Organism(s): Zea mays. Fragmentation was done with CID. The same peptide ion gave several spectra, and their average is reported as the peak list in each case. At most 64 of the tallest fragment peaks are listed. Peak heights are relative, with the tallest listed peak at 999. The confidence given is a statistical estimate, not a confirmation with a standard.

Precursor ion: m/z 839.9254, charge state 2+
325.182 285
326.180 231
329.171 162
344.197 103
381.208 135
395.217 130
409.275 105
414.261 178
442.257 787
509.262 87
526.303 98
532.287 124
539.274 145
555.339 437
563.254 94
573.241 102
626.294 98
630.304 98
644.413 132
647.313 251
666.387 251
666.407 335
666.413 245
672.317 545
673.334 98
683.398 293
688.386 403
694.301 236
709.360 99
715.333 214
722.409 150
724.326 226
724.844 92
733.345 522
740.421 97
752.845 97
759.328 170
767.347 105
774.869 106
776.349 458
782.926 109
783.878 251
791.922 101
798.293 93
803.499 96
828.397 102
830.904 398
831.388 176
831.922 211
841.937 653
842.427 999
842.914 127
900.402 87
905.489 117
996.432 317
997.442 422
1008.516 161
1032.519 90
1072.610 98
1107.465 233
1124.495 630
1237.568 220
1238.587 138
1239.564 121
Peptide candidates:
* ITQVIQGYEN[Deamidated]HTFK - 99%
Mods: deamidation on N10
Formula: C76H115N19O24
Order not shown by the fragments: I1-V4, T12-K14
Assigned peaks: 395.217 [y3+] | 532.287 [y4+] | 647.313 [y5+] | 776.349 [y6+] | 996.432 [y8+] | 1124.495 [y9+] | 1237.568 [y10+] | 442.257 [b4+] | 555.339 [b5+] | 683.398 [b6+] | 740.421 [b7+] | 1032.519 [b9+] | 759.328 [y6-NH3+] | 1107.465 [y9-NH3+] | 724.326 [y12-NH3++] | 774.869 [y13-NH3++] | 325.182 [b3-H2O+] | 666.387 [b6-NH3+] | 722.409 [b7-H2O+] | 414.261 [a4+] | 830.904 [prec-H2O++] | 831.388 [prec-NH3++] | 1238.587 [y10+ M+1]